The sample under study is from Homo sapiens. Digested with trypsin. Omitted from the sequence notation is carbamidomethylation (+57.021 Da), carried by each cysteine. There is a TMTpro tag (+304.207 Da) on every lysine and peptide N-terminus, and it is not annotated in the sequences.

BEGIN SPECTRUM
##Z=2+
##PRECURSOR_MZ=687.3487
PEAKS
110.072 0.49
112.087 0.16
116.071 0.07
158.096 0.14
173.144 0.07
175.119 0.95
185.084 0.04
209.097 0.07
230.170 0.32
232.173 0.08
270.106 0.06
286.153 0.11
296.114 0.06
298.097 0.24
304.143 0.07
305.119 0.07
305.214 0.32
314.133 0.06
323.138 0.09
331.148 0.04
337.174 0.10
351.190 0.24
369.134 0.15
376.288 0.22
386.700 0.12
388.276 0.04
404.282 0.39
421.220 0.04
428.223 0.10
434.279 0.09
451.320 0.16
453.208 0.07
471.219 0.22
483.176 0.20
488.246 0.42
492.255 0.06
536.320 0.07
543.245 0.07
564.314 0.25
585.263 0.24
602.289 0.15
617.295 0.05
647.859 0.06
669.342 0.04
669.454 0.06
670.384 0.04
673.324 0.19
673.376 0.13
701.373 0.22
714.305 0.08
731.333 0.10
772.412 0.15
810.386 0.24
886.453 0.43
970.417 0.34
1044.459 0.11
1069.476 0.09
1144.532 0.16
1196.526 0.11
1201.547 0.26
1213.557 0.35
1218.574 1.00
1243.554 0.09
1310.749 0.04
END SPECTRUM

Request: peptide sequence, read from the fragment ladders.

The precursor at m/z 687.3487, charge 2+, has a neutral mass of 1372.683 Da.

Starting from water plus a proton (19.018), the y series reads from the C-terminus:
y1 175.119: +156.101 = R
y(n) 488.246: +313.127 = a gap (residues unknown)
y(n) 602.289: +114.043 = N
y(n) 673.324: +71.035 = A
y(n) 810.386: +137.062 = H
y(n) 970.417: +160.031 = C(+57.02)
MH+ exceeds the last y ion by 403.27, corresponding to V with the terminal +304.21

b ladder as read from the N-terminus, with a proton (1.007) as the base:
b1 404.282: +403.275 = V with the terminal +304.21
b2 564.314: +160.032 = C(+57.02)
b3 701.373: +137.059 = H
b4 772.412: +71.039 = A
b5 886.453: +114.041 = N

Reading, N- to C-terminus: VCHAN(313.127 Da)R (unresolved stretches are given as masses).

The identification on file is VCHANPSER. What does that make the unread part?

313.127: PSE, 313.127 by calculation
Peptide mass: 1372.684 Da (calculated).

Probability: 99%
Fragment annotation:
- immonium H, 110.072
- immonium R-NH3, 112.087
- y1, 175.119
- y2-H2O, 286.153
- int CH, 298.097
- intact tag, 305.214
- int PSE, 314.133
- int CHA, 369.134
- a1, 376.288
- b1, 404.282
- y4-NH3, 471.219
- int CHAN, 483.176
- y4, 488.246
- b6²⁺, 492.255
- a2, 536.320
- b2, 564.314
- y5-NH3, 585.263
- y5, 602.289
- y6, 673.324
- a3, 673.376
- b3, 701.373
- b4, 772.412
- y7, 810.386
- b5, 886.453
- y8, 970.417